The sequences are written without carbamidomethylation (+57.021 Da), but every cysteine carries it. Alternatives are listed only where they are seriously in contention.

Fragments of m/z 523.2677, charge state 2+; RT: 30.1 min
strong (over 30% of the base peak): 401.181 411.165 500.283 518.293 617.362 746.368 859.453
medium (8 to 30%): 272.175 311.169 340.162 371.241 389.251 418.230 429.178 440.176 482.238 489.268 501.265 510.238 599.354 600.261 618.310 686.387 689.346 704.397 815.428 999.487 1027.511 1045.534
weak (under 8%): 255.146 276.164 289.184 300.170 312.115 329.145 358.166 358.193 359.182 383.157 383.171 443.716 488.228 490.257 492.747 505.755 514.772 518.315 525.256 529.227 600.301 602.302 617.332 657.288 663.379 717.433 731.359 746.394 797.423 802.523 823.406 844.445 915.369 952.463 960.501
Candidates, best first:
#1 WLGAEAEAAK, 0.99
Mods: none | Backbone bonds with an ion: 7 of 9 | Source protein: M61 glycyl aminopeptidase (CCNA_02622, A0A0H3CCL1) | Protein positions: 609-618 | Species: Caulobacter vibrioides | Order not shown by the fragments: A8-K10
Marked peaks:
a2 272.18
y3 289.18
b2 300.17
internal GAEA 329.15
y4 418.23
y5 489.27
y6-H2O 600.30
y6 618.31
y7 689.35
y8 746.37
y9 859.45
prec 1045.53

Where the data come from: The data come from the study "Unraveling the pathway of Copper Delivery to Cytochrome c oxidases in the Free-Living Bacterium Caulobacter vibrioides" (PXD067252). In terms of species, the sample is from Caulobacter vibrioides NA1000. Sample details: strain: NA1000; material: whole cells. Proteolysis: trypsin. The data come from timsTOF Pro.